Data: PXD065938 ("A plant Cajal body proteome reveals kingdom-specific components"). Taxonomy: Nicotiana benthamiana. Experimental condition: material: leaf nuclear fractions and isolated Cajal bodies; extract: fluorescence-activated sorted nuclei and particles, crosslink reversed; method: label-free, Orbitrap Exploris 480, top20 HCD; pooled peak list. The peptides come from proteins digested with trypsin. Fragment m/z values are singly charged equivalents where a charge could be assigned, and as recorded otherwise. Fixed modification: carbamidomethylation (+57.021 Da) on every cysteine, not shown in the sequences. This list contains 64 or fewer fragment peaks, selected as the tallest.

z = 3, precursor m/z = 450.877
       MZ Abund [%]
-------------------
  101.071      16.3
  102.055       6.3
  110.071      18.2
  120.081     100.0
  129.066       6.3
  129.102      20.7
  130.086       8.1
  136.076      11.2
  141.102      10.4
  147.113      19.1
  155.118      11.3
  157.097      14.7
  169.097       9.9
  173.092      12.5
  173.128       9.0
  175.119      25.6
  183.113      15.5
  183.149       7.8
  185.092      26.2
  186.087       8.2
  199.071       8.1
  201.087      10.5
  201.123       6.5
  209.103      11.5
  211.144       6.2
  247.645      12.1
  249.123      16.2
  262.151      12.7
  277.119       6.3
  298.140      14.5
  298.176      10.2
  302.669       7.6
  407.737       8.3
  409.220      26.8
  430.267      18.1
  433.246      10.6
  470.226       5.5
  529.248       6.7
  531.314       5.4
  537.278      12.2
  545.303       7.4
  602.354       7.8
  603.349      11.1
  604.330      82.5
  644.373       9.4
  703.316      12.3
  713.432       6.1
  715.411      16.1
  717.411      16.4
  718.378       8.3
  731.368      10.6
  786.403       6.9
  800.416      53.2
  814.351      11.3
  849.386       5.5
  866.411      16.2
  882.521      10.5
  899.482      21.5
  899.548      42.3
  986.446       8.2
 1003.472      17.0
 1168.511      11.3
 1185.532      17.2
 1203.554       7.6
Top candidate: FEAHSNQQFSR
Confidence: secure
Other possibilities: none
Mods: none
Chemical formula: C58H83N19O19
Calculated monoisotopic mass: 1349.6113 Da
Share of listed intensity explained: 33%
Observed mass: 1349.609 Da
Order not fixed by the main ion series: S5-Q7
Interpreted peaks: [(175.119, "y1"), (262.151, "y2"), (409.220, "y3"), (537.278, "y4"), (866.411, "y7"), (1003.472, "y8"), (1203.554, "y10"), (277.119, "b2"), (814.351, "b7"), (849.386, "y7-17"), (986.446, "y8-17"), (529.248, "y9-17^2"), (1185.532, "y10-18"), (249.123, "a2"), (101.071, "imm Q"), (102.055, "imm E"), (110.071, "imm H"), (120.081, "imm F")]